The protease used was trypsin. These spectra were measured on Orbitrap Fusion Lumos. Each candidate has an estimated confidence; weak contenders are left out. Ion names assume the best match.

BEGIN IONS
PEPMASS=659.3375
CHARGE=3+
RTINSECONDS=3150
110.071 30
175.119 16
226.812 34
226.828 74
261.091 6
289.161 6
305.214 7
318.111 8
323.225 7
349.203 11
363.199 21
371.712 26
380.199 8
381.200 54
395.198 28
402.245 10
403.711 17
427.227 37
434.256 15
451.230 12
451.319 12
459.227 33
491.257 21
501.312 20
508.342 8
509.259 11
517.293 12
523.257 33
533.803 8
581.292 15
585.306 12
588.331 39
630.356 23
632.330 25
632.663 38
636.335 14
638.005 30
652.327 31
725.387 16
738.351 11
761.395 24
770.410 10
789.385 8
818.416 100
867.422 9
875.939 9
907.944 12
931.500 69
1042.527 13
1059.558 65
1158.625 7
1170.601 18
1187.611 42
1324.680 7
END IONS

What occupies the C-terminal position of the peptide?
R, that is, arginine.

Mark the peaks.
y7 at 818.416, y8 at 931.500, y9 at 1059.558, y6++ at 381.200, y10 at 1187.611, b3-CH4SO at 588.331, internal QQIG at 427.227, b5++ at 459.227, b6++ at 523.257, b3 at 652.327, p-CH4SO+++ at 638.005, immonium H at 110.071, b4++ at 395.198, y6 at 761.395, y5 at 630.356, y4 at 501.312, y10-NH3 at 1170.601, b4-CH4SO at 725.387, y1 at 175.119, b1 at 434.256, b2 at 581.292, y9-NH3 at 1042.527, y10-H2O++ at 585.306, b2-CH4SO at 517.293, b10++ at 738.351, y3 at 402.245, internal GME at 318.111, b4 at 789.385, y11 at 1324.680, whole tag at 305.214, y2 at 289.161, internal ME at 261.091

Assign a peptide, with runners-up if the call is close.
(+304.21)-EM(+15.99)AHQQIGMEVLNR, 0.99

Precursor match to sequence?
The error is -1.7 ppm relative to the theoretical m/z of 659.3386.

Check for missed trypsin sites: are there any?
Missed sites: 0.

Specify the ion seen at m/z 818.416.
For m/z 818.416, the assignment is y7: the last 7 residues (GMEVLNR), charge 1+.

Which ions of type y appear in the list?
y1, y2, y3, y4, y5, y6, y7, y8, y9, y10 and y11.